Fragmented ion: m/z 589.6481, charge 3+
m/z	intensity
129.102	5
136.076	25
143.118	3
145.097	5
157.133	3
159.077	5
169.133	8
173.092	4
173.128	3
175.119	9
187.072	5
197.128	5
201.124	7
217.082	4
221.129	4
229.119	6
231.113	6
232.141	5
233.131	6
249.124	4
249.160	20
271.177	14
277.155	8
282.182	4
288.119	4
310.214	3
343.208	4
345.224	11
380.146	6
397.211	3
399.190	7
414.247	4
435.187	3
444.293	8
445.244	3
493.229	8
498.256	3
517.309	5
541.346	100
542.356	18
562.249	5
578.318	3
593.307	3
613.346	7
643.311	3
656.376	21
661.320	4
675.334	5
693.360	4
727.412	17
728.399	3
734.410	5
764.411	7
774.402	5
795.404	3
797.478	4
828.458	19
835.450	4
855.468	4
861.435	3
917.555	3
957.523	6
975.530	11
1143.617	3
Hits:
1. IYTDISVFTADPVIGR: 99%
Modifications: none; Elemental formula: C81H127N19O25; Precursor error: -1.5 ppm; Share of listed intensity explained: 74%; Bonds covered: 11 of 15; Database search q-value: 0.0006; From protein: Polyphosphate kinase (ppk, A0ABX6EDZ2); Protein positions: 499-514; Measured neutral mass: 1765.922 Da; Stretches of unproven order: I1-Y2, T3-D4, I5-V7
Annotation:
m/z 136.076: imm. Y
m/z 145.097: internal TA-CO
m/z 159.077: internal AD-CO
m/z 169.133: internal PV-CO
m/z 173.092: internal TA
m/z 173.128: internal IS-CO
m/z 175.119: y1+
m/z 187.072: internal AD
m/z 197.128: internal PV
m/z 201.124: internal IS
m/z 217.082: internal TD
m/z 221.129: internal FT-CO
m/z 229.119: internal DI
m/z 231.113: internal FT-H2O
m/z 232.141: y2+
m/z 249.124: internal FT
m/z 249.160: a2+
m/z 271.177: y5++
m/z 277.155: b2+
m/z 288.119: internal TAD
m/z 310.214: internal PVI
m/z 345.224: y3+
m/z 380.146: internal YTD
m/z 435.187: internal FTAD
m/z 444.293: y4+
m/z 493.229: b4+
m/z 541.346: y5+
m/z 656.376: y6+
m/z 675.334: b6-H2O+
m/z 727.412: y7+
m/z 774.402: b7-H2O+
m/z 828.458: y8+
m/z 957.523: y9-H2O+
m/z 975.530: y9+
m/z 1143.617: y11-H2O+

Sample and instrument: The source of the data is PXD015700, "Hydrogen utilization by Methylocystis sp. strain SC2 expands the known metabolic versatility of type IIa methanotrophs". The sample was sourced from Methylocystis hydrogenophila. Sample details: strain: SC2; material: cells. Protease used: trypsin. The mass spectrometer used for acquisition was Q Exactive.